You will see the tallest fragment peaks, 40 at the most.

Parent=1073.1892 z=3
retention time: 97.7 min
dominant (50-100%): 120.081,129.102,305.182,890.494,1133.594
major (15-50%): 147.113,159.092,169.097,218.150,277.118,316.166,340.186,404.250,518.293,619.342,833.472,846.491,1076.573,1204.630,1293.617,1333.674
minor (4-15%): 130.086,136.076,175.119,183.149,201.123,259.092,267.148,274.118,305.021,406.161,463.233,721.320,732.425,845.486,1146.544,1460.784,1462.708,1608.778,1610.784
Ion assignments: 147.113: y(1) +K, 218.150: y(2) +A, 305.182: y(3) +S, 404.250: y(4) +V, 518.293: y(5) +N, 619.342: y(6) +T, 732.425: y(7) +L, 833.472: y(8) +T, 890.494: y(9) +G, 1076.573: y(10) +W, 1133.594: y(11) +G, 1204.630: y(12) +A, 1333.674: y(13) +E, 1462.708: y(14) +E, 1146.544: b(9), 1293.617: b(10) +F, 1608.778: b(13) +PAF, 129.102: y(1)-H2O, 130.086: y(1)-NH3, 201.123: y(2)-NH3, 169.097: PA internal, 259.092: EE internal, 274.118: SW internal, 277.118: EF internal, 316.166: FPA internal, 340.186: PLE internal, 406.161: EEF internal, 463.233: FPAF internal, 721.320: PAFFEE internal, 120.081: immonium F, 159.092: immonium W
Suggested sequence: KFPLESWEEFPAFFEEAGWGTLTNVSAK (almost certain, 99%)
Modifications: none | Theoretical neutral mass: 3216.5444 Da | Observed mass: 3216.546 Da

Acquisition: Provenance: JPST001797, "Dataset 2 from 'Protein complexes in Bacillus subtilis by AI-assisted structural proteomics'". Sampled organism(s): Bacillus subtilis subsp. subtilis str. 168. The sample: strain: 168; material: cell debris (insoluble fraction); treatment: in-cell crosslinking with DSSO; fraction: SCX 7, SEC 7. Digestion of the proteins employed trypsin. Acquisition was done on Q Exactive HF.